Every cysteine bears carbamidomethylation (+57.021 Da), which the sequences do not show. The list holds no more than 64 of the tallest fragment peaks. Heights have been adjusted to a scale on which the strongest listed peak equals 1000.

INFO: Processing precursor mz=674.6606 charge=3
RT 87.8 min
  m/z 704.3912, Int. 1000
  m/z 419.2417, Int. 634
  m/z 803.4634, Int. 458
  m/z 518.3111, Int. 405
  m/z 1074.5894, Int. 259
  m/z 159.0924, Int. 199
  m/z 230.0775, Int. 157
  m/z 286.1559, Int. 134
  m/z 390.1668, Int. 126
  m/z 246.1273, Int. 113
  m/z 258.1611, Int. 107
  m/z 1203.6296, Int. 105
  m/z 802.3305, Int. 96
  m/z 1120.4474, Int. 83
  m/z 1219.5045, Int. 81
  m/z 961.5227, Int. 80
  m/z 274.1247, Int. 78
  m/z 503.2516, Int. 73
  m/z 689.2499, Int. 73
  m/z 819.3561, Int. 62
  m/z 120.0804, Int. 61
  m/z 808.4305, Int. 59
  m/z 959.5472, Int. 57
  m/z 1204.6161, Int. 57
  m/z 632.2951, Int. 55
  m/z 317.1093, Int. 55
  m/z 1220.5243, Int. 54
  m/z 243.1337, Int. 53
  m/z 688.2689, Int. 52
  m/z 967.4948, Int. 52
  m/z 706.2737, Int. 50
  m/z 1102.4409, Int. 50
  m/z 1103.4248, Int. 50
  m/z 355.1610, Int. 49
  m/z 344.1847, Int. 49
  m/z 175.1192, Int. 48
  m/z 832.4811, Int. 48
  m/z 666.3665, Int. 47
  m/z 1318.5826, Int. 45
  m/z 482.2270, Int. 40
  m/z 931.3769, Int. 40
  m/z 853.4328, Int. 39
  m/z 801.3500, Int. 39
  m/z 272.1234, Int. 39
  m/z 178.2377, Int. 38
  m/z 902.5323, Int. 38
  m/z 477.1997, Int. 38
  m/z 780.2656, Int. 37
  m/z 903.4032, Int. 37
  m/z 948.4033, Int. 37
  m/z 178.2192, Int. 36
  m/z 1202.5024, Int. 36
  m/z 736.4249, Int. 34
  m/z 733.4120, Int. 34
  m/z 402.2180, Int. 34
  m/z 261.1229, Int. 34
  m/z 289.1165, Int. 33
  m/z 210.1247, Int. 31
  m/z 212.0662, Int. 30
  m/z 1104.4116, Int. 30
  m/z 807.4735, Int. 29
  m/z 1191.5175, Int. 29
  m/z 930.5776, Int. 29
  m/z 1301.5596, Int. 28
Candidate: DNSPYEIEN[+0.9840]GVVWVPFR
P(correct): 99%
Elemental formula: C93H132N22O29
Precursor error: +3.4 ppm
Explained intensity: 84%
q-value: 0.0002
Observed mass: 2020.960 Da
Peaks accounted for: 175.1192 y(1), 419.2417 y(3), 210.1247 y(3)++, 518.3111 y(4), 704.3912 y(5), 803.4634 y(6), 902.5323 y(7), 959.5472 y(8), 1074.5894 y(9), 1203.6296 y(10), 853.4328 y(14)++, 230.0775 b(2), 317.1093 b(3), 706.2737 b(6), 819.3561 b(7), 948.4033 b(8), 1120.4474 b(10), 1219.5045 b(11), 1318.5826 b(12), 402.2180 y(3)-NH3, 344.1847 y(5)-NH3++, 212.0662 b(2)-H2O, 688.2689 b(6)-H2O, 689.2499 b(6)-NH3, 801.3500 b(7)-H2O, 802.3305 b(7)-NH3, 931.3769 b(8)-NH3, 1102.4409 b(10)-H2O, 1103.4248 b(10)-NH3, 1202.5024 b(11)-NH3, 1301.5596 b(12)-NH3, 289.1165 a(3), 1191.5175 a(11), 243.1337 int EI, 258.1611 int VW-CO, 261.1229 int PY, 272.1234 int N[+0.9840]GV, 286.1559 int VW, 390.1668 int PYE, 477.1997 int SPYE, 503.2516 int PYEI, 632.2951 int PYEIE, 120.0804 immonium F, 159.0924 immonium W

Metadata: Cleaved with trypsin. Spectra from Orbitrap Fusion Lumos, fragmentation method HCD.